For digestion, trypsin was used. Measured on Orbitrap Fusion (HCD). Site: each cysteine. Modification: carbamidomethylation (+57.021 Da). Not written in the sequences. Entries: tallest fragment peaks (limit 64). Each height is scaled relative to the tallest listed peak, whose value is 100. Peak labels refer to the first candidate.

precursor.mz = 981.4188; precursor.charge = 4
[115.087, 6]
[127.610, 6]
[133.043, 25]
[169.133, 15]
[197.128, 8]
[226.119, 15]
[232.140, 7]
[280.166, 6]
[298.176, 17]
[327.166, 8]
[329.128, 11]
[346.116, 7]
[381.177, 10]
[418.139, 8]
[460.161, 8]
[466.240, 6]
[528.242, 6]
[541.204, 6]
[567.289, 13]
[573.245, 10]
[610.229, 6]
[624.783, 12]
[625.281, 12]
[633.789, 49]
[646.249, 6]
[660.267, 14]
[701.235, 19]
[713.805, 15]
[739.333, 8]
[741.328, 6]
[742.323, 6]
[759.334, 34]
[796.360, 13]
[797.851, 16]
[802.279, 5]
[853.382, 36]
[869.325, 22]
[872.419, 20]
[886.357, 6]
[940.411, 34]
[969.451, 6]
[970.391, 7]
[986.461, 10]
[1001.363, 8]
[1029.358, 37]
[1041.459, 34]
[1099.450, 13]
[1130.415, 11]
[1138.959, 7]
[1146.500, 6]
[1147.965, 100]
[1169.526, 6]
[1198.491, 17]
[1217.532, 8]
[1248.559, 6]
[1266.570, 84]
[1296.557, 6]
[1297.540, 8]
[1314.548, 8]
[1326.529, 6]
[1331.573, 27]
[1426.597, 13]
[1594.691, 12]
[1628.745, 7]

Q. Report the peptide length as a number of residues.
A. 36 residues in total.

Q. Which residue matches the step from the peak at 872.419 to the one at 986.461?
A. Taking the difference yields 114.042, in agreement with asparagine (N), residue mass 114.043.

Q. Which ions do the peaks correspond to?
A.
  133.043 immonium C(cam)
  169.133 PV-CO internal
  197.128 PV internal
  226.119 PQ internal
  232.140 y2
  280.166 PVT-H2O internal
  298.176 PVT internal
  327.166 PQT internal
  329.128 CPA internal
  346.116 NCA internal
  381.177 PPGE internal
  418.139 ECQ internal
  460.161 NCAN internal
  466.240 y4
  528.242 PQTSGG internal
  541.204 PPGEC internal
  567.289 y5
  624.783 y13-H2O 2+
  625.281 y13-NH3 2+
  633.789 y13 2+
  660.267 b5
  701.235 PPGECC internal
  713.805 y14 2+
  739.333 y7
  741.328 b6-H2O
  759.334 b6
  796.360 y8
  797.851 y16 2+
  853.382 y9
  872.419 b7
  940.411 y10
  986.461 b8
  1041.459 y11
  1099.450 y21 2+
  1138.959 y22-H2O 2+
  1146.500 b9
  1147.965 y22 2+
  1169.526 y12
  1198.491 y23 2+
  1217.532 b10
  1248.559 y13-H2O
  1266.570 y13
  1296.557 y25 2+
  1314.548 b11-NH3
  1331.573 b11
  1426.597 y14
  1594.691 y16
  1628.745 b14

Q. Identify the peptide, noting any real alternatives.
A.
* IECQEVLNCANPVTPPGECCPACPQTSGGGDTSFGR - secure